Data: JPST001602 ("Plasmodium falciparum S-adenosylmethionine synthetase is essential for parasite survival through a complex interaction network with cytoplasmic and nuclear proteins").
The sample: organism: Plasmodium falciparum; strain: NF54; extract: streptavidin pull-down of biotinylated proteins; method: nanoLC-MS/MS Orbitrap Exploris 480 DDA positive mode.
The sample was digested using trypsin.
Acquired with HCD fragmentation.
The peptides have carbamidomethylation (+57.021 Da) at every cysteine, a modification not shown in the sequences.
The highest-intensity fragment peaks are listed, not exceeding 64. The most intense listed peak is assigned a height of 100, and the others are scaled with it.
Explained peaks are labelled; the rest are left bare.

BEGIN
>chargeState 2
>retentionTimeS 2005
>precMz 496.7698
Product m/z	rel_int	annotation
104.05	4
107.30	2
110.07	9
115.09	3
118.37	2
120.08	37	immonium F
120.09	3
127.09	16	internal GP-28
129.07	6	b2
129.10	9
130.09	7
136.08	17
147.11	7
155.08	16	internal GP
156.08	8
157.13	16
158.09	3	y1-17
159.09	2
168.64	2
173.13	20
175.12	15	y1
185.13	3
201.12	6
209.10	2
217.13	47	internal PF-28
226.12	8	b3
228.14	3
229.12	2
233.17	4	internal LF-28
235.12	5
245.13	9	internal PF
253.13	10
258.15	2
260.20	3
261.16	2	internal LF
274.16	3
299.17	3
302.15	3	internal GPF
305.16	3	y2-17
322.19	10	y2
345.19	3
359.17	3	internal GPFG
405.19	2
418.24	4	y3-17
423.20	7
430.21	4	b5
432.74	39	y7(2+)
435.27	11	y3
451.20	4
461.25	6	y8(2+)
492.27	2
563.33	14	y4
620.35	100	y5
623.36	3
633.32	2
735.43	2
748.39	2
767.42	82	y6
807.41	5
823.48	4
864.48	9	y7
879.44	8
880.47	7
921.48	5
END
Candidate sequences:
#1 AGPFGQLFR: 0.99
Modified residues: none
Calculated mass: 991.5240 Da
Precursor mass error: +1.1 ppm
Explained intensity: 68%
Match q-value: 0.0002